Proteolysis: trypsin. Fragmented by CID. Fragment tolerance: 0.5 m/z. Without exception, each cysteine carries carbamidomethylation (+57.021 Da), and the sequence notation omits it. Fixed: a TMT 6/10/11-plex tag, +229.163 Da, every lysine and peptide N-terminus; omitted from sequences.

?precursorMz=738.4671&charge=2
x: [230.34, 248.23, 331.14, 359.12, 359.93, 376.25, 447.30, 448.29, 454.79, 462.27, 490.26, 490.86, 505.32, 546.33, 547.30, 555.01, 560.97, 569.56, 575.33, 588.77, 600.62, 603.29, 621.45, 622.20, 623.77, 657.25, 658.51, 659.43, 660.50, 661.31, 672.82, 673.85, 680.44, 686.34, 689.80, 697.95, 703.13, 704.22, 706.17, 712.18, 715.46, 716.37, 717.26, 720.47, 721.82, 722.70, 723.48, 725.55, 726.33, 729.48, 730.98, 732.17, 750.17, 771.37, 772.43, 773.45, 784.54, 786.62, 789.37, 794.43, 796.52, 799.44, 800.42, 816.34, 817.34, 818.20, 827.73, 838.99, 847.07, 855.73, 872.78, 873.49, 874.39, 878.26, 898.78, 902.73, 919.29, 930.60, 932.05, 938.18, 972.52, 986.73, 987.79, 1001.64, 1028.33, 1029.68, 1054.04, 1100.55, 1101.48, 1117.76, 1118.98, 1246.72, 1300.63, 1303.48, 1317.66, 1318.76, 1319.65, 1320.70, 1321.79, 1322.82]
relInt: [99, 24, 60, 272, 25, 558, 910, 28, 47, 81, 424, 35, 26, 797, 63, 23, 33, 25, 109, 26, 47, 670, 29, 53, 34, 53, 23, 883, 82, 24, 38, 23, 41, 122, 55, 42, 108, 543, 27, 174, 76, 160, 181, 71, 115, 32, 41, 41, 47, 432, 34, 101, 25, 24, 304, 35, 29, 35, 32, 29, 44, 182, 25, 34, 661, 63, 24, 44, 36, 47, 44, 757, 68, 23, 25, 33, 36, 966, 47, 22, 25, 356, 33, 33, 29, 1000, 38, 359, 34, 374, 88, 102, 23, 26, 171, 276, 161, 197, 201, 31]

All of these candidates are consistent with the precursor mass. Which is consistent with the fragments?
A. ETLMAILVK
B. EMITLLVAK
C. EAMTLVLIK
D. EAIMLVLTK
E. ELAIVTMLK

B.

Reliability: firm, 99%
Peak assignments: 1029.68 -> b7 | 930.60 -> b6 | 447.30 -> y2 | 659.43 -> y4 | 546.33 -> y3 | 873.49 -> y6 | 603.29 -> b3 | 817.34 -> b5 | 376.25 -> y1 | 704.22 -> b4 | 729.48 -> prec-H2O++ | 490.26 -> b2 | 1117.76 -> y8 | 1100.55 -> b8 | 986.73 -> y7 | 772.43 -> y5 | 359.12 -> b1 | 799.44 -> b5-H2O | 686.34 -> b4-H2O | 575.33 -> a3 | 660.50 -> y4 M+1 | 462.27 -> a2 | 874.39 -> y6 M+1 | 547.30 -> y3 M+1 | 818.20 -> b5 M+1 | 331.14 -> a1 | 773.45 -> y5 M+1 | 1101.48 -> b8 M+1 | 987.79 -> y7 M+1 | 448.29 -> y2 M+1 | 359.93 -> b1 M+1 | 800.42 -> b5-H2O M+1